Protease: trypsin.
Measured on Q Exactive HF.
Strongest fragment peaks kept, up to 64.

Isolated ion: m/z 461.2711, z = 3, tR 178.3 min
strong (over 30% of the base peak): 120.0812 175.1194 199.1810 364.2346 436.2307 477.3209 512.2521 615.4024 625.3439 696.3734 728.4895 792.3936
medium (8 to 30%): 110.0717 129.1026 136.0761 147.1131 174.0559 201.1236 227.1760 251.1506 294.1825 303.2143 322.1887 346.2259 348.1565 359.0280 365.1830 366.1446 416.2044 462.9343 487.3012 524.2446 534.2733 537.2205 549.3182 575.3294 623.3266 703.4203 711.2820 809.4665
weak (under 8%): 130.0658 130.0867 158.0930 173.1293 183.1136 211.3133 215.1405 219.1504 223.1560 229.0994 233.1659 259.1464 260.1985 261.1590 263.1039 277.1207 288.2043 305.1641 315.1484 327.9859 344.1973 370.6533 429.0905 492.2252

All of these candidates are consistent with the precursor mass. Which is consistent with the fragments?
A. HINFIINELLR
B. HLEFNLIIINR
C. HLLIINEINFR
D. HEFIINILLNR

Answer: C
The matched b and y ions number 5 for A, 2 for B, 8 for C and 1 for D.

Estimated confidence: almost certain, 99%
Fragment annotation:
436.23	y3+
120.08	Imm-F
477.32	b4+
175.12	y1+
792.39	y6+
364.23	b3+
549.32	y4+
251.15	b2+
346.23	b3-H2O+
322.19	y2+
110.07	Imm-H
223.16	a2+
305.16	y2-NH3+
158.09	y1-NH3+